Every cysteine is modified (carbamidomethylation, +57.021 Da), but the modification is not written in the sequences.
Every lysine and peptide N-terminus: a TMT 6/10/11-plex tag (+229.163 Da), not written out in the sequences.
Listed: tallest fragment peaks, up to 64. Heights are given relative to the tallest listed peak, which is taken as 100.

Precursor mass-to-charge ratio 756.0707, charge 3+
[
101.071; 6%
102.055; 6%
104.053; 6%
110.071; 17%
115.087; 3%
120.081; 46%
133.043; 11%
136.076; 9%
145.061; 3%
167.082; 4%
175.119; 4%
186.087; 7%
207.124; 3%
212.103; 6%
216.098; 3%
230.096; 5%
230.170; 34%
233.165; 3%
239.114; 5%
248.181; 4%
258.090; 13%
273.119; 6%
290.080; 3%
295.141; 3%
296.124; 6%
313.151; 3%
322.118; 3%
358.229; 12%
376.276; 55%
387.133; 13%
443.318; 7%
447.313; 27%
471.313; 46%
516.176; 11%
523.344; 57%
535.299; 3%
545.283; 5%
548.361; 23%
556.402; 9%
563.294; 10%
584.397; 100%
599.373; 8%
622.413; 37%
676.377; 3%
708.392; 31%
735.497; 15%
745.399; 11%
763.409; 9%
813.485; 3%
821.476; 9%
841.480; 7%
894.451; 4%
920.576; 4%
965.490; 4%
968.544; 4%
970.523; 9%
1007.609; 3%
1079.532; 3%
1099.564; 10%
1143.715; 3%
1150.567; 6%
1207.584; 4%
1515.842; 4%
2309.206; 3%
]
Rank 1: GALLPCEECSGQLVFK
Confidence: high, 99%
Mods: only the fixed ones
Formula: C94[13C]8H166N22[15N]2O29S2
Monoisotopic mass: 2265.1903 Da
Precursor error: -0.0 ppm
Matched intensity: 68%
Termini: one end was not made by the enzyme
Labelled peaks: 101.071 Q immonium, 102.055 E immonium, 120.081 F immonium, 133.043 C(cam) immonium, 145.061 SG internal, 186.087 GQ internal, 230.096 PC-CO internal, 230.170 whole tag, 258.090 PC internal, 273.119 SGQ internal, 290.080 CE internal, 358.229 b2, 376.276 y1, 387.133 PCE internal, 443.318 a3, 471.313 b3, 516.176 PCEE internal, 523.344 y2, 556.402 a4, 584.397 b4, 622.413 y3, 735.497 y4, 813.485 a6, 841.480 b6, 920.576 y6, 970.523 b7, 1007.609 y7, 1099.564 b8

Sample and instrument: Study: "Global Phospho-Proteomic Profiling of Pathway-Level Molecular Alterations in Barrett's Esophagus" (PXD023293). Sample organism: Homo sapiens. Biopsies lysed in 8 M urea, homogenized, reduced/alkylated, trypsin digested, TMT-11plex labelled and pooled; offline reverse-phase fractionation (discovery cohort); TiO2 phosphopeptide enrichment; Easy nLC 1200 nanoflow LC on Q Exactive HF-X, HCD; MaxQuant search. Sample details: material: esophageal biopsy; multiplexed: Barrett's esophagus, paired adjacent normal and non-Barrett's control biopsies. Digestion enzyme: trypsin. Measured on Q Exactive HF-X. Note that fragments of known charge are reported as if singly charged.